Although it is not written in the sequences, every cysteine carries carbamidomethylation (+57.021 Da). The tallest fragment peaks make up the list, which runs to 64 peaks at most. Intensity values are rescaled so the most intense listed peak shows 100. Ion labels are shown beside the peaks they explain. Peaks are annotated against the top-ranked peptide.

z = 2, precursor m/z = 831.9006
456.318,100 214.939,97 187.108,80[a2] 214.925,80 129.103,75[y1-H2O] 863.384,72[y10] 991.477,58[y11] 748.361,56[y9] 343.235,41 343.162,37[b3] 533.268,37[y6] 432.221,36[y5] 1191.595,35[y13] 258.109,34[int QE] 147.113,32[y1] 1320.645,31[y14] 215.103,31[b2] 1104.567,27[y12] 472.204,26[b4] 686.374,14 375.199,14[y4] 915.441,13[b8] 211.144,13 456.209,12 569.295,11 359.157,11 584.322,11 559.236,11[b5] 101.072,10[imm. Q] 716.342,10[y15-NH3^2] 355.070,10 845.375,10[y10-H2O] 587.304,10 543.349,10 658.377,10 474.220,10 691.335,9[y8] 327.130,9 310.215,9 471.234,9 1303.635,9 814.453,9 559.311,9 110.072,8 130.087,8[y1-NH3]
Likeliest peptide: DVQESLKN[Deamidated]GSATGGGNK (firm)
Molecular formula: C66H111N21O29
Bond coverage: 12 of 16
Source protein: Origin recognition complex subunit 2 (ORC2, Q13416)
Organism: Homo sapiens
Observed mass: 1661.787 Da

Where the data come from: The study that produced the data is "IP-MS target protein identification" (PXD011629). Conditions of this sample: material: SDS-PAGE gel band of immunoprecipitate; treatment: immunoprecipitation with monoclonal antibody; extract: antibody pull-down, in-gel digest. Digestion enzyme: trypsin. Ion dissociation was performed by HCD.